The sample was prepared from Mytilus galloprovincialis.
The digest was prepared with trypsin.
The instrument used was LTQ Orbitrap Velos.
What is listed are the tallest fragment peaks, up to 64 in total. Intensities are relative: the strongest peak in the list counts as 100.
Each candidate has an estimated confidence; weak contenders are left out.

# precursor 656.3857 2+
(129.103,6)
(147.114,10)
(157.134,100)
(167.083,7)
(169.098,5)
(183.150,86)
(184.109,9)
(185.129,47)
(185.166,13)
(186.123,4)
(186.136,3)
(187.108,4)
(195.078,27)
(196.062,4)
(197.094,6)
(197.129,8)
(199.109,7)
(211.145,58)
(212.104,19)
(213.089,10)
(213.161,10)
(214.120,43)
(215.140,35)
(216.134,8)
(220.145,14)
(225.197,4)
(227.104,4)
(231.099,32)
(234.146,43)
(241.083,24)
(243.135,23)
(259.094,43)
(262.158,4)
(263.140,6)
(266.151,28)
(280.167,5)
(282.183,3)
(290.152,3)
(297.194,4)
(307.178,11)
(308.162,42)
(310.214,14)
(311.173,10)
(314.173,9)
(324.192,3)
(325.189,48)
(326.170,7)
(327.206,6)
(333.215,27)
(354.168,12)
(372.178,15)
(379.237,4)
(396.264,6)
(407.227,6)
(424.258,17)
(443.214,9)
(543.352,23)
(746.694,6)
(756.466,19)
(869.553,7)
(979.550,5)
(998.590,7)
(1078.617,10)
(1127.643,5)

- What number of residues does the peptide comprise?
  12 residues long.

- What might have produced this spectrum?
  ALEEIVNPIVSK (very high)

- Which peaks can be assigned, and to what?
  157.134 [a_2]; 325.189 [internal NPI]; 185.129 [b_2]; 234.146 [y_2]; 333.215 [y_3]; 543.352 [y_5]; 756.466 [y_7]; 424.258 [internal IVNP]; 372.178 [internal LEE]; 310.214 [internal PIV]; 354.168 [internal LEE-H2O]; 147.114 [y_1]; 311.173 [internal VNP]; 1078.617 [b_10]; 443.214 [b_4]; 314.173 [b_3]; 216.134 [y_2-H2O]; 869.553 [y_8]; 998.590 [y_9]; 327.206 [internal IVN]; 129.103 [y_1-H2O]; 1127.643 [y_10]; 979.550 [b_9]